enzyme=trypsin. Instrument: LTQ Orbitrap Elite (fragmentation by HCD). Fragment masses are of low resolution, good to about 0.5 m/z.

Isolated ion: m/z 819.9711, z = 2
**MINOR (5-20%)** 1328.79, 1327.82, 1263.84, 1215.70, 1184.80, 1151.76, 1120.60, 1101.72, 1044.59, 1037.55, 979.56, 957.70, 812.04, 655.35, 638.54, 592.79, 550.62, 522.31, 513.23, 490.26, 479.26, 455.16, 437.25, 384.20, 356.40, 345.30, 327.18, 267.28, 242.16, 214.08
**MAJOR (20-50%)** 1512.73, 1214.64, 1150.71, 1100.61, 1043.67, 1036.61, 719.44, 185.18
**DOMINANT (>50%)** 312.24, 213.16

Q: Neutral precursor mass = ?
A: First m/z − 1.00728, then × 2: 1637.928 Da.

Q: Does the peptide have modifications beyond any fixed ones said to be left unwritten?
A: Yes. Mods: oxidation on M11.

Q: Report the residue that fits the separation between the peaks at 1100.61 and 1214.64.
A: That is a gap of 114.03, so it matches asparagine (N) (residue mass 114.04).

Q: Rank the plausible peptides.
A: VLVINGPNLNM(+15.99)LGIR, 99%

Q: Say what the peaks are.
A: 185.18 a2 | 213.16 b2 | 312.24 b3 | 327.18 y3-H2O | 345.30 y3 | 522.31 b5-NH3 or y9++ | 550.62 y10++ | 719.44 y6 | 1043.67 y9 | 1044.59 y9 13C | 1100.61 y10 | 1101.72 y10 13C | 1214.64 y11 | 1215.70 y11 13C | 1327.82 y12 | 1328.79 y12 13C

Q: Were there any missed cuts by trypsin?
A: None were missed.

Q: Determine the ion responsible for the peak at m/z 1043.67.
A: The ion y9 gives the peak at m/z 1043.67; it corresponds to the last 9 residues (PNLNMLGIR), charge 1+.

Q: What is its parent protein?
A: 3-dehydroquinate dehydratase (aroQ, B8I3C9, Ruminiclostridium cellulolyticum), residues 4 to 18.

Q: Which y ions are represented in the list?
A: y3, y6, y9, y10, y11 and y12.